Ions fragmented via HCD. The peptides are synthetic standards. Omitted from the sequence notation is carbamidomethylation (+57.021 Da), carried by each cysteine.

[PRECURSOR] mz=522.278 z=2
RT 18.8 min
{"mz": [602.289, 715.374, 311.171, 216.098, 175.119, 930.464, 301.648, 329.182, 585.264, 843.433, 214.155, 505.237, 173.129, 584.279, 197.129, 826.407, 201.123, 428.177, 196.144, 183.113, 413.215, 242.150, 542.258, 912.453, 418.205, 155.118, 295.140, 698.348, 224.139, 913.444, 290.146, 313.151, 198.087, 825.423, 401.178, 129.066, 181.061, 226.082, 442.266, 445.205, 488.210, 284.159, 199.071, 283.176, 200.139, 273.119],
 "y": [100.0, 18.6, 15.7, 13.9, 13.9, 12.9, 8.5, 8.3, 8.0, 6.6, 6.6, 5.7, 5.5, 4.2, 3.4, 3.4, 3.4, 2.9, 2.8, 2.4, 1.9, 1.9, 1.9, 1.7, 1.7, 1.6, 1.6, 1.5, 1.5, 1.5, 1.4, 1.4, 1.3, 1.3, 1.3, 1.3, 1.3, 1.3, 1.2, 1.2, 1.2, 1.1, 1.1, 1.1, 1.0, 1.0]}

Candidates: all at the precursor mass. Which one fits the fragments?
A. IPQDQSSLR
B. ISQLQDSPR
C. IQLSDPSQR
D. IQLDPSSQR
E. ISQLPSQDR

Option E. Ion matches (b and y): 2 for A, 9 for B, 6 for C, 3 for D and 12 for E.

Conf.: almost certain
Fragment matches:
- y5, 602.289
- y6, 715.374
- b3-H2O, 311.171
- internal SQ, 216.098
- y1, 175.119
- y8, 930.464
- y5++, 301.648
- b3, 329.182
- y5-NH3, 585.264
- y7, 843.433
- internal QL-CO, 214.155
- y4, 505.237
- a2, 173.129
- y5-H2O, 584.279
- y7-NH3, 826.407
- b2, 201.123
- internal PSQD, 428.177
- b2-H2O, 183.113
- y7-H2O++, 413.215
- internal QL, 242.150
- y8-H2O, 912.453
- y3, 418.205
- internal PSQ-H2O, 295.140
- y6-NH3, 698.348
- y8-NH3, 913.444
- y2, 290.146
- internal PSQ, 313.151
- internal SQ-H2O, 198.087
- y7-H2O, 825.423
- y3-NH3, 401.178
- b4, 442.266
- y4-NH3, 488.210
- y2-NH3, 273.119